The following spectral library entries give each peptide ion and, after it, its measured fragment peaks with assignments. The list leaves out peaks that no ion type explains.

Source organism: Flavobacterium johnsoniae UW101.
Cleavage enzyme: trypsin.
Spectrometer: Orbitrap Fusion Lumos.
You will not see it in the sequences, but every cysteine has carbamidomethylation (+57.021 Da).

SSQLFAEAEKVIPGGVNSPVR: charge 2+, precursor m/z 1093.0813
169.1324	96	int. PV-CO
175.1181	40	y1
197.1271	126	int. PV
201.0856	48	int. AE
285.1168	36	b3-H2O
303.1285	130	b3
310.2111	115	int. VIP
329.1812	41	int. SQL
398.1982	33	b4-H2O
416.2123	156	b4
438.3056	115	int. KVIP
563.2784	71	b5
865.4474	83	y9-NH3
882.4735	999	y9
995.5568	401	y10
1172.5968	57	b11-H2O
1190.5979	121	b11
1222.7164	289	y12
1303.6858	73	b12
1351.7594	229	y13
1422.7955	266	y14
1551.8373	156	y15
1622.8746	208	y16
Match confidence: confident, 99%